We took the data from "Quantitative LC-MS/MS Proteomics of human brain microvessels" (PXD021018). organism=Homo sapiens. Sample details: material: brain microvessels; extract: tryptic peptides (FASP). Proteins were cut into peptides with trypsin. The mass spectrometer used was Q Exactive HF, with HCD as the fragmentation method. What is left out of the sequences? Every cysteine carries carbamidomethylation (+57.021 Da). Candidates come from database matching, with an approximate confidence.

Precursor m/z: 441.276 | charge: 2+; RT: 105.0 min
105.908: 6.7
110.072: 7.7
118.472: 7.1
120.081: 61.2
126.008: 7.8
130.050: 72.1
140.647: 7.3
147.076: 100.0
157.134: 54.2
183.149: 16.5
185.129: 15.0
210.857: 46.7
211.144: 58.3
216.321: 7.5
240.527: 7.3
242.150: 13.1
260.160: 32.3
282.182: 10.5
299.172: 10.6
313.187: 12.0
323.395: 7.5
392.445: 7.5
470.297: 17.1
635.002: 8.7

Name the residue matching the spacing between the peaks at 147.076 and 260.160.
The residue matching the gap of 113.084 is leucine or isoleucine (L/I), residue mass 113.084.

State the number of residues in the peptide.
It has 9 residues.

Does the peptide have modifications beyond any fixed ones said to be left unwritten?
No, there is none to report.

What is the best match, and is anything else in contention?
AIGAVPLIQ (very strong)

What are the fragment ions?
y1-NH3: 130.050
y1: 147.076
a2: 157.134
internal PL-CO: 183.149
b2: 185.129
internal PL: 211.144
b3: 242.150
y2: 260.160
b4: 313.187
y4: 470.297

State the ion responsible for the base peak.
m/z 147.076 is assigned as y1, that is, the last residue (Q), charge 1+.

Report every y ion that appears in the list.
y1, y2 and y4.

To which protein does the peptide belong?
Cathepsin D (CTSD, P07339), residues 314 to 322.

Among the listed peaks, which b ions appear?
b2, b3 and b4.